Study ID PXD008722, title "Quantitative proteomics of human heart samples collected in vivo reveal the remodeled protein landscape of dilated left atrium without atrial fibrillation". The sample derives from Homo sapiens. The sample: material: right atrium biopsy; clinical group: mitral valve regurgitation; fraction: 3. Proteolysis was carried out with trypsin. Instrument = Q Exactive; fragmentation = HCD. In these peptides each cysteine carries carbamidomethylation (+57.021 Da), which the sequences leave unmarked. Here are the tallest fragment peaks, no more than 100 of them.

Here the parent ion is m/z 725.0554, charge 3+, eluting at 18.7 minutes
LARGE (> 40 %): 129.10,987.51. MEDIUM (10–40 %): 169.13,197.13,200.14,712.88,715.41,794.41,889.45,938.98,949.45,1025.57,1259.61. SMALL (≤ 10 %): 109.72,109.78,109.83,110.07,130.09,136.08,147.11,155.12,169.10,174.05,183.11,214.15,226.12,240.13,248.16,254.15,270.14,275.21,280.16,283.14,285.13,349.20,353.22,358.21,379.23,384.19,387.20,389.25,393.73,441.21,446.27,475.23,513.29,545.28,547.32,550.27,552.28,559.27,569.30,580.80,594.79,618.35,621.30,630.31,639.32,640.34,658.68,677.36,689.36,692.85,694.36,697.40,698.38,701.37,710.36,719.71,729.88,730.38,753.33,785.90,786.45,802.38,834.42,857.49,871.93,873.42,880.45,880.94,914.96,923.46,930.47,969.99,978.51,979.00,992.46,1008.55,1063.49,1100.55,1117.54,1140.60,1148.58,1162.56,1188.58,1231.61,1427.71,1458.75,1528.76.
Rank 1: AKPVW(+3.99)YAGRDPAAAPATGNKK 90%
Modifications: oxidation to kynurenine on W5
Molecular formula: C97H153N29O28
Theoretical neutral mass: 2172.1440 Da
Precursor mass error: +0.2 ppm
Explained intensity: 78%
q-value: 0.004
Protein's organism: Homo sapiens
Neutral mass: 2172.144 Da
Residues whose order the peaks leave open: G8-R9, P11-A12
Assignments: y1-H2O (129.10) | y1-NH3 (130.09) | imm Y (136.08) | y1 (147.11) | int(PA) (169.10) | int(PV-CO) (169.13) | b2-NH3 (183.11) | int(PV) (197.13) | b2 (200.14) | int(PAA) (240.13) | int(PAT) (270.14) | y2 (275.21) | b3-NH3 (280.16) | y7-H2O++ (349.20) | y7++ (358.21) | b4-NH3 (379.23) | int(PVW(+3.99)) (387.20) | y3 (389.25) | y8++ (393.73) | int(PATGN) (441.21) | y4 (446.27) | y11++ (513.29) | y5 (547.32) | int(PVW(+3.99)Y) (550.27) | b5-NH3 (569.30) | y6 (618.35) | int(PVW(+3.99)YA) (621.30) | y13-NH3++ (640.34) | y19+++ (658.68) | y14++ (677.36) | b13++ (694.36) | y7-H2O (697.40) | y7-NH3 (698.38) | y20+++ (701.37) | y15++ (712.88) | y7 (715.41) | b14++ (729.88) | b14++ 13C (730.38) | y16-NH3++ (785.90) | y8 (786.45) | y16++ (794.41) | y9 (857.49) | y17-H2O++ (880.45) | y17-NH3++ (880.94) | y17++ (889.45) | y18-NH3++ (930.47) | y18++ (938.98) | y19-H2O++ (978.51) | y19-NH3++ (979.00) | y19++ (987.51) | y11-NH3 (1008.55) | y11 (1025.57) | y12 (1140.60) | b10 (1148.58) | b14 (1458.75)